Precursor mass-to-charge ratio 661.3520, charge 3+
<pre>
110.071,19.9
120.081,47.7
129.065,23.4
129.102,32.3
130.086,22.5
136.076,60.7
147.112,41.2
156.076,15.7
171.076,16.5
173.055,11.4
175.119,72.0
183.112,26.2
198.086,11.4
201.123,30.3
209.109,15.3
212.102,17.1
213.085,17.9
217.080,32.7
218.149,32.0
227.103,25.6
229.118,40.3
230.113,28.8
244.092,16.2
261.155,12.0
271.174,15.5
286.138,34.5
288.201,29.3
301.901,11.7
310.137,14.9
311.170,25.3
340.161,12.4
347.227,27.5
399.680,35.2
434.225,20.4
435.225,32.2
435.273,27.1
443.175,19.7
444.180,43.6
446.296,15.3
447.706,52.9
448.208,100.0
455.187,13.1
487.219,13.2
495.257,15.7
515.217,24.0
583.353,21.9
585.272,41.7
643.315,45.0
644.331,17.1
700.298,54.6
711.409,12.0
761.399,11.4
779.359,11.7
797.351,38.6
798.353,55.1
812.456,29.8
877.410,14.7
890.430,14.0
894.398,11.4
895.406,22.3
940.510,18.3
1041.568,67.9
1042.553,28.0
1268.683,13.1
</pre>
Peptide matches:
- LDGAQTQNITQTQHVTVK 0.99
Calculated monoisotopic mass: 1981.0229 Da; Precursor error: +5.7 ppm; Explained intensity: 25%; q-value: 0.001; Neutral mass: 1981.034 Da
Fragment matches:
  110.07 imm(H)
  129.10 y1-H2O
  130.09 y1-NH3
  147.11 y1
  201.12 a2
  229.12 b2
  244.09 int(DGA)
  286.14 b3
  347.23 y3
  446.30 y4
  583.35 y5
  711.41 y6
  812.46 y7
  940.51 y8
  1041.57 y9
  1268.68 y11

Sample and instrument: The protease used was trypsin. These are HCD spectra acquired on Q Exactive.